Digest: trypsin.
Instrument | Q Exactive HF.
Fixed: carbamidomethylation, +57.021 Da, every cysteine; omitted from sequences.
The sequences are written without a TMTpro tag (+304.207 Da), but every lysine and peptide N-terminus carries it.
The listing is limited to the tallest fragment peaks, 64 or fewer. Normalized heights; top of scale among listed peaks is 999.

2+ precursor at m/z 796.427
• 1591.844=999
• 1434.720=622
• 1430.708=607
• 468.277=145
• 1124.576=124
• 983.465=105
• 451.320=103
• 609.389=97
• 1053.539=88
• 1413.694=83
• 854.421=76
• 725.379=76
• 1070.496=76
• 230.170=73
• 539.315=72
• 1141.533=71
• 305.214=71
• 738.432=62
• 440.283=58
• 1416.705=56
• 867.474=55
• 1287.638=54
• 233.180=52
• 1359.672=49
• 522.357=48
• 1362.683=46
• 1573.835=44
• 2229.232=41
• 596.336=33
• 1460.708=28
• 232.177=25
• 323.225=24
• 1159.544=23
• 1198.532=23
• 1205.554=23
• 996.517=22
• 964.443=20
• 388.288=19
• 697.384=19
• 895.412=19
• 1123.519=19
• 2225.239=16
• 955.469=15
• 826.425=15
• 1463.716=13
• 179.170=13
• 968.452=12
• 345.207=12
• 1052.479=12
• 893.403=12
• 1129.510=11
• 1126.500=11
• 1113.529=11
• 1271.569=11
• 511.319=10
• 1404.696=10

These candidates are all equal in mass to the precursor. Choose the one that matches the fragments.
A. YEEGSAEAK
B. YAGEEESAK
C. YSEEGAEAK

Result: B, YAGEEESAK. Matched b and y fragment ions: 6 for A, 16 for B and 6 for C.

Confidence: very high, 99%
Matched peaks: 451.320: y1 +K, 522.357: y2 +A, 609.389: y3 +S, 738.432: y4 +E, 867.474: y5 +E, 996.517: y6 +E, 1053.539: y7 +G, 1124.576: y8 +A, 468.277: b1 +Y, 539.315: b2 +A, 596.336: b3 +G, 725.379: b4 +E, 854.421: b5 +E, 983.465: b6 +E, 1070.496: b7 +S, 1141.533: b8 +A, 1052.479: b7-H2O, 1123.519: b8-H2O, 440.283: a1, 511.319: a2, 697.384: a4, 826.425: a5, 955.469: a6, 1591.844: parent, 305.214: intact tag